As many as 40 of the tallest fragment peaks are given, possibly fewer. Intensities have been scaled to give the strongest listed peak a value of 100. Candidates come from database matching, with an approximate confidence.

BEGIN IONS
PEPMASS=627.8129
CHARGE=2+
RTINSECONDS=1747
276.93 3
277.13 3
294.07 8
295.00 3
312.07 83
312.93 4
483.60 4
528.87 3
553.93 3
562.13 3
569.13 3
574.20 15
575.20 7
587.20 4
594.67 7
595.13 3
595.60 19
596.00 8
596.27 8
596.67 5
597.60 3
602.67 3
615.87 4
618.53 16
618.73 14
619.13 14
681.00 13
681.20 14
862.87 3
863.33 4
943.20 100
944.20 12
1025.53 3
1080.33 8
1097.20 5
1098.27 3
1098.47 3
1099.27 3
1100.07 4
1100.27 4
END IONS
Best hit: (tmtpro)-FNDFDHR
Posterior probability: 0.70
Competing matches: none
Measured neutral mass: 1253.611 Da
Ion assignments:
- 294.07: y2-H2O
- 312.07: y2
- 574.20: y4
- 575.20: y4 iso1
- 618.53: precursor-H2O++
- 681.20: b3
- 943.20: b5
- 944.20: b5 iso1
- 1080.33: b6

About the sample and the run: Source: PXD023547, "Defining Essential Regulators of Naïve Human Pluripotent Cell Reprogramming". The sample originates from Homo sapiens. Sample details: material: pluripotent stem cell chromatin; extract: anti-PCGF3+5 chromatin immunoprecipitation (RIME). The proteins had been digested by trypsin. For these measurements the instrument was Orbitrap Fusion Lumos and fragmentation was done by CID. Low-resolution MS/MS; allow 0.5 m/z on fragment masses.